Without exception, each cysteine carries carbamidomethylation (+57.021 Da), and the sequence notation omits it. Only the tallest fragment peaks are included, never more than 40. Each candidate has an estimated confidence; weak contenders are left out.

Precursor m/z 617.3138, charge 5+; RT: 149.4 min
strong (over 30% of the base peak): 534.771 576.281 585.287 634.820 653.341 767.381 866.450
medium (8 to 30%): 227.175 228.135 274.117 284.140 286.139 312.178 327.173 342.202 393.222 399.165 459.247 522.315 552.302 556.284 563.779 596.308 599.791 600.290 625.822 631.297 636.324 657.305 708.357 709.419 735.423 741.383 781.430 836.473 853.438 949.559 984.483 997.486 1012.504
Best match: RPDGYHTLQTVFQLIDWSDTLHFHR
Certainty: 90%
Not ruled out: none in contention
Chemical formula: C141H204N40O39 | Error: +3.8 ppm | Backbone bonds with an ion: 10 of 24 | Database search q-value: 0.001 | From protein: 4-diphosphocytidyl-2-C-methyl-D-erythritol kinase (ispE, Q1LRQ0) | Neutral mass: 3081.533 Da | Residues whose order the peaks leave open: R1-Q9, Q13-I15, S18-L21, H24-R25
Marked peaks: 286.139 [b5-H2O++], 312.178 [y2], 342.202 [internal-LID], 459.247 [y3], 534.771 [b9++], 576.281 [b10-H2O++], 585.287 [b10++], 596.308 [y4], 599.791 [y9++], 600.290 [y9++ isotope], 625.822 [b11-H2O++], 634.820 [b11++], 657.305 [y10++], 708.357 [b12++], 1012.504 [y8]

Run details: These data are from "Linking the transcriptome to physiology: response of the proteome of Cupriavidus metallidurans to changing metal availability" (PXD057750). The analysed material came from Cupriavidus metallidurans CH34. Sample details: medium: Tris-buffered mineral salt medium with sodium gluconate. Protease used: trypsin. Instrument: Orbitrap Exploris 480 (fragmentation by HCD).